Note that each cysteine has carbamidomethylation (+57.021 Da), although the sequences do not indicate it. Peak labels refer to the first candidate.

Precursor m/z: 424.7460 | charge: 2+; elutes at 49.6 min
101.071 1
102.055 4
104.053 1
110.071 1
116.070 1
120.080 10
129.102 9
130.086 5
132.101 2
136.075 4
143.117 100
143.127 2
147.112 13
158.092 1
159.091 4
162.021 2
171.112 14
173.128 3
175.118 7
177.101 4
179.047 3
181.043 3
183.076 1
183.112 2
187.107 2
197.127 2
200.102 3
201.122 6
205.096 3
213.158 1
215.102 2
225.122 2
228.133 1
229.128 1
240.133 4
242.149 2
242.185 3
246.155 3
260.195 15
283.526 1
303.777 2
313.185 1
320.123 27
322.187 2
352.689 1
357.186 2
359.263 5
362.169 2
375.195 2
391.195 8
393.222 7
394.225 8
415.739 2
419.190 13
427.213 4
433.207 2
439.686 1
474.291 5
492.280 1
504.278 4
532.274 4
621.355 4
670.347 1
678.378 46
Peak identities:
147.11: y1
260.20: y2
359.26: y3
474.29: y4
621.36: y5
678.38: y6
171.11: b2
228.13: b3
129.10: y1-H2O
130.09: y1-NH3
242.19: y2-H2O
357.19: b4-H2O
143.12: a2
415.74: prec-H2O(2+)
177.10: internal GF-CO
187.11: internal DV-CO
205.10: internal GF
213.16: internal VL
215.10: internal DV
320.12: internal GFD
362.17: internal FDV
419.19: internal GFDV
433.21: internal LGFD
120.08: immonium F
Best match: GLGFDVLK [secure, 99%]
Mods: none | Elemental formula: C40H65N9O11 | Intensity explained: 72% | Bond coverage: 6 of 7 | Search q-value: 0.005 | Residues whose order the peaks leave open: G1-L2

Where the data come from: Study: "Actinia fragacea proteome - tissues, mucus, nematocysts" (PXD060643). Organism of origin: Actinia fragacea. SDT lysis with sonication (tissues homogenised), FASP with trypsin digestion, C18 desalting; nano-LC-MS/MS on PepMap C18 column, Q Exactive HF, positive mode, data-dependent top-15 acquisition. The sample: extract: SDT buffer protein extract, trypsin digest. Protease for the digest: trypsin. Instrument used: Q Exactive HF. Fragmentation used: HCD.